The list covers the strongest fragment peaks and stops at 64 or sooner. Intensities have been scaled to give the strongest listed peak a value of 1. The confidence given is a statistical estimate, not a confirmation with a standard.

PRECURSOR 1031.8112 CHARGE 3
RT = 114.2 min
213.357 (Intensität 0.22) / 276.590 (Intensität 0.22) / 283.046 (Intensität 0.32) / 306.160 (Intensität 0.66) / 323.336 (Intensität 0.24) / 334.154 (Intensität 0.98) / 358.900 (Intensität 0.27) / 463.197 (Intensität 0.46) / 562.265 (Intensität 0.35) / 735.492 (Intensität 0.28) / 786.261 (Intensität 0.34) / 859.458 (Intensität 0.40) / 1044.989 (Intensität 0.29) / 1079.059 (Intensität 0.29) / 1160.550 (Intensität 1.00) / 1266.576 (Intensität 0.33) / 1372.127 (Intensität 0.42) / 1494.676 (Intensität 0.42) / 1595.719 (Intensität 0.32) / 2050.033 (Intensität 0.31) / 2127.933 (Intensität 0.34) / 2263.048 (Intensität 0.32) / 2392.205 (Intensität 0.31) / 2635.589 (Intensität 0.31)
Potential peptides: {"FWEVISDEHGLNATGNYEGDSNLQLER": "highly likely"}
Chemical formula: C134H197N37O48
Calculated monoisotopic mass: 3092.4112 Da
Error: +0.2 ppm
Explained intensity: 57%
Bond coverage: 7 of 26
Organism: Sparus aurata
Interpreted peaks:
- a2, 306.16
- b2, 334.15
- b3, 463.20
- b4, 562.27
- y7, 859.46
- y10, 1160.55
- y23^2, 1266.58
- y25-17^2, 1372.13
- y13, 1494.68
- y14, 1595.72

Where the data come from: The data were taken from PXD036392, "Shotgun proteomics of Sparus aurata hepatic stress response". This sample is of Sparus aurata origin. Sample conditions: material: liver; trial: overcrowding; time: 54 days. Proteins were cut into peptides with trypsin. Measurements were performed with Q Exactive as the instrument.